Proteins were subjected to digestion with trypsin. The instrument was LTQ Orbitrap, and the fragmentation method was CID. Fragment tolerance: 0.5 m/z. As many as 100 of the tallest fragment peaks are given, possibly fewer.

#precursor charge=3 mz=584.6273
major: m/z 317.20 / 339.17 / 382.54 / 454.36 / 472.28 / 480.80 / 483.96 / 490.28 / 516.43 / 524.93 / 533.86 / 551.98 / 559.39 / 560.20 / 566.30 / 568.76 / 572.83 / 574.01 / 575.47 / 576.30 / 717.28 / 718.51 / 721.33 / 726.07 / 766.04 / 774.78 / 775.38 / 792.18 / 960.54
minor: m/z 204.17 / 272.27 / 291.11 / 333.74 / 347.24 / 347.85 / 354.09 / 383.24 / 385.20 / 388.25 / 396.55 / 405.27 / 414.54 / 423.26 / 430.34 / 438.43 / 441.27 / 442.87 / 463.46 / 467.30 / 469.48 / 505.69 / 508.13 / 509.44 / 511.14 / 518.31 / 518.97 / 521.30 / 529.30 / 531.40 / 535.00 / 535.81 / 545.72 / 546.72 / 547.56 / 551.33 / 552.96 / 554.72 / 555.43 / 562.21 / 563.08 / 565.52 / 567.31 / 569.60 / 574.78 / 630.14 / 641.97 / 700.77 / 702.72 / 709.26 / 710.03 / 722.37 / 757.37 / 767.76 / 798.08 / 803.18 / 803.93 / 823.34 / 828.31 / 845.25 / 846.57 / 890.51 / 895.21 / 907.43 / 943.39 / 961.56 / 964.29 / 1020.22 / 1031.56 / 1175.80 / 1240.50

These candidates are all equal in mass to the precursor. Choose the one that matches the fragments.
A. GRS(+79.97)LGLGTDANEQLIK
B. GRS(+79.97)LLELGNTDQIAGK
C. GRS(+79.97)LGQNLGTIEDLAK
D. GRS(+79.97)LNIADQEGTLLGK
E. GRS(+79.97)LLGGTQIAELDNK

D, which is GRS(+79.97)LNIADQEGTLLGK. The b and y ions that match come to 8 for A, 11 for B, 7 for C, 22 for D and 7 for E.

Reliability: 99%
Peak assignments:
774.78: b14++
726.07: b14-H3PO4++
717.28: y7
721.33: b6
572.83: y11++
454.36: b8++
516.43: y10++
766.04: b14-H2O++
533.86: b10-H3PO4++
480.80: y9++
792.18: b7
960.54: y9
317.20: y3
551.98: parent-H3PO4+++
469.48: b9-H3PO4++
405.27: b8-H3PO4++
204.17: y2
347.85: b7-H3PO4++
562.21: b11-H3PO4++
961.56: y9 isotope
423.26: y8++
531.40: y5
907.43: b8
518.31: b9++
430.34: y4
1031.56: y10
722.37: b6 isotope